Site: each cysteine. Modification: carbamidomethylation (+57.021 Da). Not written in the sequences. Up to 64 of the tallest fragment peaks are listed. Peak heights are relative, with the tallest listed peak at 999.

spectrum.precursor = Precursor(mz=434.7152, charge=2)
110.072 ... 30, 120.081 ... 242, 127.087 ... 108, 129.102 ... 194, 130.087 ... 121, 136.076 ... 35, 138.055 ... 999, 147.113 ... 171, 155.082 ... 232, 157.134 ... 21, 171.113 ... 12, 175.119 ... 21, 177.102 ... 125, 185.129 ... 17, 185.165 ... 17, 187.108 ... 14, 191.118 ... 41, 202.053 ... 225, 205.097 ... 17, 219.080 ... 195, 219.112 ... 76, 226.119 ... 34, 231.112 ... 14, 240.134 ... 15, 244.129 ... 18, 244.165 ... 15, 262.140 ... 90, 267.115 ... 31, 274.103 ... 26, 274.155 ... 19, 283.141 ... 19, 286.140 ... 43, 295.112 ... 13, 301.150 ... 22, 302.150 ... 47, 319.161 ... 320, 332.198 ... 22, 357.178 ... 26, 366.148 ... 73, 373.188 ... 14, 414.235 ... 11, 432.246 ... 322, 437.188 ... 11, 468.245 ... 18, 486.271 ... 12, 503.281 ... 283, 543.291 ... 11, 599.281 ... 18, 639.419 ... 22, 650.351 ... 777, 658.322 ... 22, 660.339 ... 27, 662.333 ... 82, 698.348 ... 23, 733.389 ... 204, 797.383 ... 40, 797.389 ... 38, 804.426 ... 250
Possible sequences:
#1 AM(ox)FALGDK (near certain)
Mods: oxidation on M2
Chemical formula: C38H61N9O12S
Error: -0.2 ppm
Share of listed intensity explained: 63%
Bond coverage: 7 of 7
Species: Trypanosoma brucei
Order not fixed by the main ion series: none
Peak identities:
  120.081 imm(F)
  129.102 y1-H2O
  130.087 y1-NH3
  147.113 y1
  155.082 b2-CH4SO
  157.134 int AL-CO
  171.113 int LG
  185.129 int AL
  191.118 int FA-CO
  219.080 b2
  219.112 int FA
  244.129 y2-H2O
  262.140 y2
  267.115 int M(ox)F-CO
  286.140 int LGD
  295.112 int M(ox)F
  301.150 y3-H2O
  302.150 b3-CH4SO
  319.161 y3
  332.198 int FAL
  357.178 int ALGD
  366.148 b3
  373.188 b4-CH4SO
  414.235 y4-H2O
  432.246 y4
  437.188 b4
  486.271 b5-CH4SO
  503.281 y5
  543.291 b6-CH4SO
  650.351 y6
  658.322 b7-CH4SO
  733.389 y7-CH4SO
  797.383 y7

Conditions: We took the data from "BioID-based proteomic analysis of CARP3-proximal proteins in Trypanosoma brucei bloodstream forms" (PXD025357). Material from Trypanosoma brucei was analysed. Protease for the digest: trypsin. Instrument | Q Exactive. Processing: isotope clusters collapsed and converted to charge 1; other peaks left as measured.